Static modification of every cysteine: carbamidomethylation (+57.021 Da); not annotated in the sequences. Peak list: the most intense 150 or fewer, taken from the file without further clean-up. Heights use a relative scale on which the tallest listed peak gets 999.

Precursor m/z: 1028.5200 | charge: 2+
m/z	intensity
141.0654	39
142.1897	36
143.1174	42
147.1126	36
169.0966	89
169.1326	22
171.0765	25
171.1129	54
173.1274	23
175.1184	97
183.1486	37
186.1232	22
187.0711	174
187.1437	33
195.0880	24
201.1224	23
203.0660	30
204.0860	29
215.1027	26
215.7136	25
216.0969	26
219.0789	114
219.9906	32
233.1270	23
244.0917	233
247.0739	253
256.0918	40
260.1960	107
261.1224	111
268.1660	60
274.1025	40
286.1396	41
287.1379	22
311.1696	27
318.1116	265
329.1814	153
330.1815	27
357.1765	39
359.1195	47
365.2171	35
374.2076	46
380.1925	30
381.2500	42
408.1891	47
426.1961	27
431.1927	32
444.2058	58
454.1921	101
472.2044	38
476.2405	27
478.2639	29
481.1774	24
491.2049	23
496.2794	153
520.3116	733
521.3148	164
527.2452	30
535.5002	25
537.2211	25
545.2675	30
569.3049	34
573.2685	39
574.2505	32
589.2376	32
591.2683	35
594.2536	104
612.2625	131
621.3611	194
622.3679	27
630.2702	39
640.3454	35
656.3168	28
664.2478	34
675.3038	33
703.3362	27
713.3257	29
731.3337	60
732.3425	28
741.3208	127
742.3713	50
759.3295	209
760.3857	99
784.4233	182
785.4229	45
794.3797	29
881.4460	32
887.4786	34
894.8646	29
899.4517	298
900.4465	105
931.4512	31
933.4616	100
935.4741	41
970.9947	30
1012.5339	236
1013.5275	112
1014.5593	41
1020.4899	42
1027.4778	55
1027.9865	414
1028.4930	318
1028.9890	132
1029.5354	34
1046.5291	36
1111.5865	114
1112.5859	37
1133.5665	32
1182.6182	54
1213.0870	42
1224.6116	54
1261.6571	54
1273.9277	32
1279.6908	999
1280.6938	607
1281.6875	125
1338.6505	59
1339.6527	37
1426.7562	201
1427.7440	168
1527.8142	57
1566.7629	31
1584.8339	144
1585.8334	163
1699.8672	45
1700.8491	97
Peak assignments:
  147.11 y1
  260.20 y2
  520.31 y4
  621.36 y5
  784.42 y6
  899.45 y7
  1012.53 y8
  1111.59 y9
  1279.69 y11
  640.35 y11^2
  1426.76 y12
  1527.81 y13
  1584.83 y14
  1699.87 y15
  935.47 y17^2
  187.07 b2
  244.09 b3
  357.18 b4
  472.20 b5
  630.27 b7
  881.45 y7-H2O
  454.19 b5-H2O
  612.26 b7-H2O
  759.33 b8-H2O
  216.10 a3
  329.18 a4
  444.21 a5
  143.12 GL-CO internal
  169.10 PA internal
  171.11 GL internal
  233.13 PY-CO internal
  256.09 DGT-H2O internal
  261.12 PY internal
  268.17 PAV internal
  274.10 DGT internal
  286.14 GLD internal
  374.21 PYL internal
  381.25 PAVI internal
  496.28 PAVID internal
  330.18 a4 iso1
  521.31 y4 iso1
  622.37 y5 iso1
  785.42 y6 iso1
  1112.59 y9 iso1
  1280.69 y11 iso1
  1281.69 y11 iso2
  1585.83 y14 iso1
Rank 1: GEGLDGTFPAVIDYTPYLK [secure]
Modifications: none
Molecular formula: C96H142N20O30
Calculated monoisotopic mass: 2055.0201 Da
Bonds covered: 15 of 18
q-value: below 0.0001
Source protein: RUN domain-containing protein 3B (Rundc3b, Q6PDC0)
Measured neutral mass: 2055.025 Da

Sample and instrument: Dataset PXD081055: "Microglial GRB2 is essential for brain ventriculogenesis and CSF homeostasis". This sample is of Mus musculus origin. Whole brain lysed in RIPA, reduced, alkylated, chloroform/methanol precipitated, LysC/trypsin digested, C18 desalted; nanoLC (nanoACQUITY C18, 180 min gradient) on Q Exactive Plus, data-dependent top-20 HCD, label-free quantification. Sample conditions: material: whole brain; genotype: wild type (Grb2 fl/fl control). The digesting enzyme was trypsin. Note that the data were acquired on Q Exactive Plus with HCD fragmentation.